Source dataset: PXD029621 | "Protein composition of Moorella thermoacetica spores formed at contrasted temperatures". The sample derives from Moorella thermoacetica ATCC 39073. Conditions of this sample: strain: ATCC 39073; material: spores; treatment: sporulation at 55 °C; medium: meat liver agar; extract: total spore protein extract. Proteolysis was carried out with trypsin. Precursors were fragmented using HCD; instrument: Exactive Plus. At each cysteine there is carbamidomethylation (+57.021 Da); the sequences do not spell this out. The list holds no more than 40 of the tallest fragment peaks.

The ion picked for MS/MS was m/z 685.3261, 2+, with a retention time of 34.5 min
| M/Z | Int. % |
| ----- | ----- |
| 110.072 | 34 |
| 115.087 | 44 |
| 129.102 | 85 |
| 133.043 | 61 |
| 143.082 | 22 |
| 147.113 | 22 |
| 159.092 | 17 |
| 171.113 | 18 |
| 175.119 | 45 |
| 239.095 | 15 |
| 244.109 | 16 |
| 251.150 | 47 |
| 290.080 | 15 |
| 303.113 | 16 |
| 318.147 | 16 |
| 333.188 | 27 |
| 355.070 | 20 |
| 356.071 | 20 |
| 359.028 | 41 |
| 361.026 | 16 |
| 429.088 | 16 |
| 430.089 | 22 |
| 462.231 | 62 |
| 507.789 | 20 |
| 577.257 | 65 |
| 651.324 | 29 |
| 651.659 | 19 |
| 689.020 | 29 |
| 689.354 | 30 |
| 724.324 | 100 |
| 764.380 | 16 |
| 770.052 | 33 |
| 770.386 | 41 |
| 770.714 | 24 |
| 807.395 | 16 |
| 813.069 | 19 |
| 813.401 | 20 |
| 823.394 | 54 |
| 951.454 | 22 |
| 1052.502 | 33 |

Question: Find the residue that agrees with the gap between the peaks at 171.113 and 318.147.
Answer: A residue mass of 147.035, that of methionine (M) with oxidation, matches the observed gap of 147.034.

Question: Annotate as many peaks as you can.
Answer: 175.119 is y1, 333.188 is y3, 462.231 is y4, 577.257 is y5, 724.324 is y6, 823.394 is y7, 951.454 is y8, 1052.502 is y9, 171.113 is b2, 318.147 is b3

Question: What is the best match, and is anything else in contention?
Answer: IGM(ox)TQVFDETGR
Confidence: 0.99

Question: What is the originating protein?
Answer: Large ribosomal subunit protein uL3 (rplC, Q2RFP7), residues 10 to 21 (other genes whose proteins hold it: 1).

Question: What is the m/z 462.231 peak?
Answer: The annotation at m/z 462.231 is y4, which stands for the last 4 residues (ETGR), charge 1+.

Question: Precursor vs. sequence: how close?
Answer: The m/z calculates to 685.3245, so the error is +2.4 ppm.